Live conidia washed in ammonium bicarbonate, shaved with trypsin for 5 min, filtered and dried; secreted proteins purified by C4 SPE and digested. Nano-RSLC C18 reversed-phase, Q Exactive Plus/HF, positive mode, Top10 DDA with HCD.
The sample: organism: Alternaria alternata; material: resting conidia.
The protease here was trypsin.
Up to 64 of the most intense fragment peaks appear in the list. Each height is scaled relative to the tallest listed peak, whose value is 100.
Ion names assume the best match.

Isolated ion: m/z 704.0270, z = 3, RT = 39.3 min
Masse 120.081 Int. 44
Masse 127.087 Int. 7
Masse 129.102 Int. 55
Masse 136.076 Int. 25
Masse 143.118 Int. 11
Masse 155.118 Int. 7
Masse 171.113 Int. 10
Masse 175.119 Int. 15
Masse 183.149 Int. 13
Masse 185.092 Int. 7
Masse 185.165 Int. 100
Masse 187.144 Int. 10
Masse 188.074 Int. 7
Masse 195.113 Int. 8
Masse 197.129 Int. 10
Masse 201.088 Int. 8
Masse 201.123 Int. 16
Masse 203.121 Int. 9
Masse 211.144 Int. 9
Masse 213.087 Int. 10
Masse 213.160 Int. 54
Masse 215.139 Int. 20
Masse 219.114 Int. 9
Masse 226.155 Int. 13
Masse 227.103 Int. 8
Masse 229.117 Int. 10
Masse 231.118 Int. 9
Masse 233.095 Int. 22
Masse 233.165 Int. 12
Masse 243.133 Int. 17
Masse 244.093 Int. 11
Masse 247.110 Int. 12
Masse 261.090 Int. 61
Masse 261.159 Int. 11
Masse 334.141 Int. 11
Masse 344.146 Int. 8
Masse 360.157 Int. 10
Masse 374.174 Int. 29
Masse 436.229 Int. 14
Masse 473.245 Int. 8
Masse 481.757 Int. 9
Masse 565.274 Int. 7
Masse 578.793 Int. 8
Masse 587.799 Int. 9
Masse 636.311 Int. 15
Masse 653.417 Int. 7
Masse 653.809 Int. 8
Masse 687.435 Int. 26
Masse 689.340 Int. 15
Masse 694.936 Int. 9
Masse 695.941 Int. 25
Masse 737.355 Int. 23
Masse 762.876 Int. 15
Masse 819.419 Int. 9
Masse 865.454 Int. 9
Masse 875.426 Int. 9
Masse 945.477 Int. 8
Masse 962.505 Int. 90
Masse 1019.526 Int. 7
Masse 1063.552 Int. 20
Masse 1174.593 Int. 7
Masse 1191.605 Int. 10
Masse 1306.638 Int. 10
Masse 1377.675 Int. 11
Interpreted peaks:
imm F 120.081
y1 175.119
a2 185.165
internal AE 201.088
internal VM-28 203.121
b2 213.160
internal EL-28 215.139
internal FA 219.114
internal PK 226.155
internal VM 231.118
internal ME-28 233.095
internal LF-28 233.165
internal EL 243.133
internal DQ 244.093
internal ME 261.090
internal LF 261.159
internal FAD 334.141
internal VME 360.157
internal MEL 374.174
y3 436.229
b4 473.245
y8^2 481.757
y4 565.274
y10-17^2 587.799
y5 636.311
y12^2 689.340
y6 737.355
y13^2 762.876
y14^2 819.419
y7 865.454
y15-17^2 875.426
y8-17 945.477
y8 962.505
y9 1063.552
y10-17 1174.593
y10 1191.605
y11 1306.638
y12 1377.675
Best match: IVMELFADQTPKTAENFR
P(correct): 0.99
Other possibilities: n/a
Modifications: none; Elemental formula: C94H148N24O29S; Precursor mass error: +1.3 ppm; Cleavages seen: 14 of 17; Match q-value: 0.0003; Measured neutral mass: 2109.059 Da